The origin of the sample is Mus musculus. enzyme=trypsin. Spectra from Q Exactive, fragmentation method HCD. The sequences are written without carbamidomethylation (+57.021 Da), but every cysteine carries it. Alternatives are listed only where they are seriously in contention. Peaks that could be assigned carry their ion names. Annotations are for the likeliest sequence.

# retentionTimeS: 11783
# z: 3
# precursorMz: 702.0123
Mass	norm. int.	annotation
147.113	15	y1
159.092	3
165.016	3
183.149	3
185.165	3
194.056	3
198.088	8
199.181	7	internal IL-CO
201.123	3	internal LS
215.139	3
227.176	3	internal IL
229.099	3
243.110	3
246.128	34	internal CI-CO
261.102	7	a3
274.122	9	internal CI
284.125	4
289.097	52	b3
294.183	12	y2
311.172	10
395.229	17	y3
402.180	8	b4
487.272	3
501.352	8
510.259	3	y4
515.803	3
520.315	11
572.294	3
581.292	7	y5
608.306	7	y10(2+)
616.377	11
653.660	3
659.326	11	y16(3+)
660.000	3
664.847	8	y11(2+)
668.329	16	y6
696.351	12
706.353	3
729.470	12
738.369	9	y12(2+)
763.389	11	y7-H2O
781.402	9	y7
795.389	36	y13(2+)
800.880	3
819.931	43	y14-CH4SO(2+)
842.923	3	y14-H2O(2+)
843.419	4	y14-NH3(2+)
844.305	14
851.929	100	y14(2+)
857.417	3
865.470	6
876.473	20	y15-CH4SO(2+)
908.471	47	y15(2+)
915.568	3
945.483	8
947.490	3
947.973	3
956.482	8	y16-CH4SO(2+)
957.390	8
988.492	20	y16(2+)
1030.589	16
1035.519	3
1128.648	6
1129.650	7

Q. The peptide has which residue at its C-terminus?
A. Lysine [K].

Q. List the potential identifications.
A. {"GACILNM[+15.9949]LRDYLSADTFK": "almost certain, 99%"}